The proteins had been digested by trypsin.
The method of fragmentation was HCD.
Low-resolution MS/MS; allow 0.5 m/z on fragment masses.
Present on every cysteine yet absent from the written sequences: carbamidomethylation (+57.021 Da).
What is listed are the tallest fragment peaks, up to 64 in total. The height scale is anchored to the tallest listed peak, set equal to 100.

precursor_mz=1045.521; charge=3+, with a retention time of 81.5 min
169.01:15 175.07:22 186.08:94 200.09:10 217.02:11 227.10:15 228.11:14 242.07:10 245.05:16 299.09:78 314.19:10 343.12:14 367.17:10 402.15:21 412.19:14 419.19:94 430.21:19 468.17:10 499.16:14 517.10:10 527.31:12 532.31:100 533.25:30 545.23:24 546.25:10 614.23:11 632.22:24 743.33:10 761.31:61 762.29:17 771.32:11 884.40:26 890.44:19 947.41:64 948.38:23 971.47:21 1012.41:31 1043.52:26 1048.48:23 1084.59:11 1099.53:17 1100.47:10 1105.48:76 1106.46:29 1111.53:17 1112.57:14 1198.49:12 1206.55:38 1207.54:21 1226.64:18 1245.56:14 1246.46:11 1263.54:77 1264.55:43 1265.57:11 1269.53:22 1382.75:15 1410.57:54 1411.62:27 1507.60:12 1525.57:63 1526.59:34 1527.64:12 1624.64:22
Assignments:
y1: 175.07
y3: 419.19
y4: 532.31
y7: 761.31
y8: 890.44
y9: 947.41
y10: 1048.48
y11: 1105.48
y12: 1206.55
y13: 1263.54
y13^2: 632.22
y14: 1410.57
y15: 1525.57
y16: 1624.64
b2: 186.08
b3: 299.09
b4: 412.19
b5: 499.16
b7: 743.33
b10: 1043.52
b12: 1269.53
b13: 1382.75
y3-NH3: 402.15
y13-H2O: 1245.56
y15-H2O: 1507.60
b2-NH3: 169.01
y4 13C: 533.25
y7 13C: 762.29
y9 13C: 948.38
y11 13C: 1106.46
y12 13C: 1207.54
y13-H2O 13C: 1246.46
y13 13C: 1264.55
y14 13C: 1411.62
y15 13C: 1526.59
ID: ANLLSPFGKN[+0.9840]PELQVDFGTGTGEGGDIPFR, high, 90%
Molecular formula: C140H212N36O46
Explained intensity: 76%
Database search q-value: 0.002
Measured neutral mass: 3133.541 Da